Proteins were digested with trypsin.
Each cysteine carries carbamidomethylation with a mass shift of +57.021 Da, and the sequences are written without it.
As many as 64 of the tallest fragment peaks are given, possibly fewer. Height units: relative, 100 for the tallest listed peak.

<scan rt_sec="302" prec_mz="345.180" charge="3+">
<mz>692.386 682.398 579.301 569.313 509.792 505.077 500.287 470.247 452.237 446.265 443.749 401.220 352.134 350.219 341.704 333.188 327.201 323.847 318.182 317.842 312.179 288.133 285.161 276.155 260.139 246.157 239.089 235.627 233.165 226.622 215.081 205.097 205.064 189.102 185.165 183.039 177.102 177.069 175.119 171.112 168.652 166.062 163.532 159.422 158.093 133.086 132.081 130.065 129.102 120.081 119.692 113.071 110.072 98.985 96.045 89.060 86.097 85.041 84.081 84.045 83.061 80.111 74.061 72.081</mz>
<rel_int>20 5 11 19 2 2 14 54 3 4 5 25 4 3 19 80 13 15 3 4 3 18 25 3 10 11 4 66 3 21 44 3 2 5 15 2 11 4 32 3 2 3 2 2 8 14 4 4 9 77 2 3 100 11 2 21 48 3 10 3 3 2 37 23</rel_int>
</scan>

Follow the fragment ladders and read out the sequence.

The precursor at m/z 345.180 with charge 3+ has a neutral mass of 1032.518 Da.

y series, C-terminal end first, starting from the mass of water plus a proton (19.018):
y1 175.119: +156.101 = R
y2 246.157: +71.038 = A
y3 333.188: +87.031 = S
y4 470.247: +137.059 = H
y5 569.313: +99.066 = V
y6 682.398: +113.085 = L/I
Step from the last y ion to MH+: 351.13 = a gap of unknown composition

b series read N-terminus first; origin at a proton (1.007):
b2 205.064: +204.057 = tentatively G + M(+15.99), order unknown
b3 352.134: +147.070 = F

Result: [204.057]FLVHSAR, incomplete where a mass is shown. Leu and Ile weigh the same, so both are written L.

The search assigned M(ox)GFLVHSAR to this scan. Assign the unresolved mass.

M(ox)G accounts for the 204.057 gap (calc. 204.057).
The whole peptide comes to 1032.517 Da, against 1032.518 measured.

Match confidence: very strong, 99%
Peak identities: 175.119 y1; 246.157 y2; 333.188 y3; 470.247 y4; 235.627 y4^2; 569.313 y5; 285.161 y5^2; 682.398 y6; 341.704 y6^2; 443.749 y8^2; 205.064 b2; 352.134 b3; 158.093 y1-NH3; 452.237 y4-H2O; 226.622 y4-H2O^2; 276.155 y5-H2O^2; 288.133 b3-CH4SO; 401.220 b4-CH4SO; 500.287 b5-CH4SO; 177.069 a2; 323.847 precursor-CH4SO^3; 177.102 GF-CO internal; 205.097 GF internal; 318.182 GFL internal; 350.219 LVH internal; 72.081 imm(V); 86.097 imm(L/I); 110.072 imm(H); 120.081 imm(F)